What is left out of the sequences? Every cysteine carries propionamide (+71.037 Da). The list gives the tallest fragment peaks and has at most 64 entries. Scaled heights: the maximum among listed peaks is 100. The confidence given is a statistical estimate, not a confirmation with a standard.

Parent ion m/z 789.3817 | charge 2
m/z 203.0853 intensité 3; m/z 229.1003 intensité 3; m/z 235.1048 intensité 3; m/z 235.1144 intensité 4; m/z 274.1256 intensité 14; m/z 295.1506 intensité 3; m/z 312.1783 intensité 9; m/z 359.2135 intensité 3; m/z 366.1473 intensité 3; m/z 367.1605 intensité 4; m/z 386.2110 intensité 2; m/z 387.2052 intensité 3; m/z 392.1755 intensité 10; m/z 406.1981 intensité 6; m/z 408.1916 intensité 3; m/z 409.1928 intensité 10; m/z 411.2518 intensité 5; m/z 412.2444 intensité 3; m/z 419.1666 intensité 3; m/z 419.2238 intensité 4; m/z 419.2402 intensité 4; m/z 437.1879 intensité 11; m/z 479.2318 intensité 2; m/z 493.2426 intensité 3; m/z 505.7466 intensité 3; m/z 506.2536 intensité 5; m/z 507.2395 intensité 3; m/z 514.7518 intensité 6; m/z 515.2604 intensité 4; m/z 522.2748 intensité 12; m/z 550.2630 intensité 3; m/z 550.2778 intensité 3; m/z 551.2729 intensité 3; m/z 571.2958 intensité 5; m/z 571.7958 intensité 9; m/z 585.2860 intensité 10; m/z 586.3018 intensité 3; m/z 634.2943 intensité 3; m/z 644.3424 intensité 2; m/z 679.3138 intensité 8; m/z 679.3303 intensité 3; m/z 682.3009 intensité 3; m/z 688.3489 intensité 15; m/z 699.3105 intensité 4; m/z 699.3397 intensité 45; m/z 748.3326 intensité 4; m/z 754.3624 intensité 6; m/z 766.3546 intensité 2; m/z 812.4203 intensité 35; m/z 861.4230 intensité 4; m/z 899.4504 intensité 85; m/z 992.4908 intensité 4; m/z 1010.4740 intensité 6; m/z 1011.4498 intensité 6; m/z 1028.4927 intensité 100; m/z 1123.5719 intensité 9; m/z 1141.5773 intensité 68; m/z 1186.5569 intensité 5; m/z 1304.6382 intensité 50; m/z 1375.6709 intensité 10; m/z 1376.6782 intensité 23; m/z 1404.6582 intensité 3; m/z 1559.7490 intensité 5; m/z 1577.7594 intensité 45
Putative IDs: {"AMAYLESINCVHR": "99%"}
Modifications: only the fixed ones; Elemental formula: C67H108N20O20S2; Calculated mass: 1576.7490 Da; Matched intensity: 82%; Backbone bonds with an ion: 10 of 12; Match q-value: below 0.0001; Precursor neutral mass: 1576.749 Da
What each peak is:
| m/z | ion |
|---|---|
| 203.0853 | b2 |
| 274.1256 | b3 |
| 295.1506 | y2-NH3 |
| 312.1783 | y2 |
| 366.1473 | int. MAY |
| 406.1981 | int. YLE |
| 409.1928 | a4 |
| 411.2518 | y3 |
| 419.1666 | b4-H2O |
| 437.1879 | b4 |
| 479.2318 | int. MAYL |
| 505.7466 | y8-H2O 2+ |
| 514.7518 | y8 2+ |
| 522.2748 | a5 |
| 550.2630 | b5 |
| 571.2958 | y9 2+ |
| 585.2860 | y4 |
| 679.3138 | b6 |
| 679.3303 | y11-H2O 2+ |
| 682.3009 | y5-NH3 |
| 688.3489 | y11 2+ |
| 699.3397 | y5 |
| 748.3326 | b7-H2O |
| 766.3546 | b7 |
| 812.4203 | y6 |
| 861.4230 | b8-H2O |
| 899.4504 | y7 |
| 1010.4740 | y8-H2O |
| 1011.4498 | y8-NH3 |
| 1028.4927 | y8 |
| 1123.5719 | y9-H2O |
| 1141.5773 | y9 |
| 1304.6382 | y10 |
| 1375.6709 | y11 |
| 1577.7594 | prec |

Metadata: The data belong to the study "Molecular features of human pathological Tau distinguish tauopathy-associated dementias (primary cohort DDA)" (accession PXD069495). The sample is from Homo sapiens. Sample conditions: material: cerebral cortex; clinical group: chronic traumatic encephalopathy; extract: sarkosyl-insoluble fraction. Peptides were generated by digestion with trypsin. Measured on timsTOF Pro.